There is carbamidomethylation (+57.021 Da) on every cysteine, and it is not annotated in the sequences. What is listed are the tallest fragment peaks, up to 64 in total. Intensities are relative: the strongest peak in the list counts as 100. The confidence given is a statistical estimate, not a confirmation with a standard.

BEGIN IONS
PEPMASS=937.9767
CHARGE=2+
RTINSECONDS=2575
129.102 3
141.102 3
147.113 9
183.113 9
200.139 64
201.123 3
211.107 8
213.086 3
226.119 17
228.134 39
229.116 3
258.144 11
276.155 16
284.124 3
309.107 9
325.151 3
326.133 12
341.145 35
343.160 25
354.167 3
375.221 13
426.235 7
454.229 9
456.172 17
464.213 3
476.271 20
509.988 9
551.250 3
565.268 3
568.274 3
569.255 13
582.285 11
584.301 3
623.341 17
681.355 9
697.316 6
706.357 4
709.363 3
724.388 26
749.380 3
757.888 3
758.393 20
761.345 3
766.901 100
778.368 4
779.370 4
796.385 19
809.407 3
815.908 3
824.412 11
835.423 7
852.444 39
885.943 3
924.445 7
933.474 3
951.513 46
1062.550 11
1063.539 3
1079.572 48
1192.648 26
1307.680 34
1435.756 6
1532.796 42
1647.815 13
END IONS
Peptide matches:
#1 NIDPQDLQVQTFTVEK - firm, 99%
Theoretical neutral mass: 1873.9422 Da | Error: -1.8 ppm | Intensity explained: 91% | Backbone bonds with an ion: 14 of 15 | Protein's organism: Homo sapiens | Precursor neutral mass: 1873.939 Da
Fragment ions: 129.102 -> y1-H2O; 147.113 -> y1; 183.113 -> int(TV-H2O); 200.139 -> a2; 201.123 -> int(TV); 211.107 -> b2-NH3; 213.086 -> int(DP); 226.119 -> int(PQ); 228.134 -> b2; 229.116 -> int(ID); 258.144 -> y2-H2O; 276.155 -> y2; 325.151 -> b3-H2O; 326.133 -> b3-NH3; 341.145 -> int(DPQ); 343.160 -> b3; 375.221 -> y3; 454.229 -> int(IDPQ); 456.172 -> int(DPQD); 476.271 -> y4; 551.250 -> b5-NH3; 568.274 -> b5; 582.285 -> int(PQDLQ); 623.341 -> y5; 681.355 -> int(PQDLQV); 709.363 -> y12-H2O^2; 724.388 -> y6; 757.888 -> y13-H2O^2; 758.393 -> y13-NH3^2; 766.901 -> y13^2; 778.368 -> b7-H2O; 796.385 -> b7; 815.908 -> y14-NH3^2; 824.412 -> y14^2; 835.423 -> y7-NH3; 852.444 -> y7; 924.445 -> b8; 951.513 -> y8; 1062.550 -> y9-NH3; 1079.572 -> y9; 1192.648 -> y10; 1307.680 -> y11; 1435.756 -> y12; 1532.796 -> y13; 1647.815 -> y14

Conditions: Species of origin: Homo sapiens. These are HCD spectra.